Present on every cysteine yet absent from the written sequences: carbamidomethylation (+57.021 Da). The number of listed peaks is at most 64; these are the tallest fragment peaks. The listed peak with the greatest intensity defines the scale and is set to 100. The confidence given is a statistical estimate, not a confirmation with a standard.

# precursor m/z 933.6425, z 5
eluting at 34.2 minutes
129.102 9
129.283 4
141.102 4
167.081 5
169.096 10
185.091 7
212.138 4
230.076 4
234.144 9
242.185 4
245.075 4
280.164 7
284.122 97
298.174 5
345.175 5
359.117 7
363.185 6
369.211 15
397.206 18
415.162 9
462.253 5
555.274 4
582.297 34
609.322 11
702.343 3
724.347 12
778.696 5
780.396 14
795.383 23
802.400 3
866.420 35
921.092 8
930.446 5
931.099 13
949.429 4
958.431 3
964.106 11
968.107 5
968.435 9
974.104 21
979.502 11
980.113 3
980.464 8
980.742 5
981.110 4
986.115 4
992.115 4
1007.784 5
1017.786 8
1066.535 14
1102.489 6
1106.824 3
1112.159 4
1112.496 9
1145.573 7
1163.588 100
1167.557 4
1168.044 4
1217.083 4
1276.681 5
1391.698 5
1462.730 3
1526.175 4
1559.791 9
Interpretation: LKECCEKPLLEK[Hex]SHCIAEVENDEMPADLPSLAADFVESK [15%]; or LKECCEK[Hex]PLLEKSHCIAEVENDEMPADLPSLAADFVESK [10%]; or LK[Hex]ECCEKPLLEKSHCIAEVENDEMPADLPSLAADFVESK [5%]
The doubt is over which residue is modified.
Assigned peaks for the leading candidate:
129.102 9 y1-H2O
129.283 4 ?
141.102 4 internal PA-CO
167.081 5 internal PS-H2O
169.096 10 internal PA
185.091 7 internal PS
212.138 4 ?
230.076 4 internal ND
234.144 9 y2
242.185 4 b2
245.075 4 internal DE
280.164 7 internal LPS-H2O
284.122 97 internal PAD
298.174 5 internal LPS
345.175 5 y3-H2O
359.117 7 internal END
363.185 6 y3
369.211 15 internal PSLA
397.206 18 internal PADL
415.162 9 internal MPAD
462.253 5 y4
555.274 4 internal PSLAAD
582.297 34 y11^2
609.322 11 y5
702.343 3 ?
724.347 12 y6
778.696 5 ?
780.396 14 y15^2
795.383 23 y7
802.400 3 ?
866.420 35 y8
921.092 8 ?
930.446 5 ?
931.099 13 ?
949.429 4 ?
958.431 3 ?
964.106 11 ?
968.107 5 ?
968.435 9 ?
974.104 21 ?
979.502 11 y9
980.113 3 ?
980.464 8 ?
980.742 5 ?
981.110 4 ?
986.115 4 ?
992.115 4 b23^3
1007.784 5 ?
1017.786 8 ?
1066.535 14 y10
1102.489 6 ?
1106.824 3 ?
1112.159 4 ?
1112.496 9 ?
1145.573 7 y11-H2O
1163.588 100 y11
1167.557 4 ?
1168.044 4 ?
1217.083 4 ?
1276.681 5 y12
1391.698 5 y13
1462.730 3 y14
1526.175 4 ?
1559.791 9 y15

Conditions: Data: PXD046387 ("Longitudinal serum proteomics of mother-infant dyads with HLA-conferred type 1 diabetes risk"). Taxon: Homo sapiens. Experimental condition: material: cord blood serum; clinical group: HLA-conferred type 1 diabetes risk; time: birth. The enzyme used for digestion was trypsin. Fragmentation: HCD; instrument: Q Exactive HF.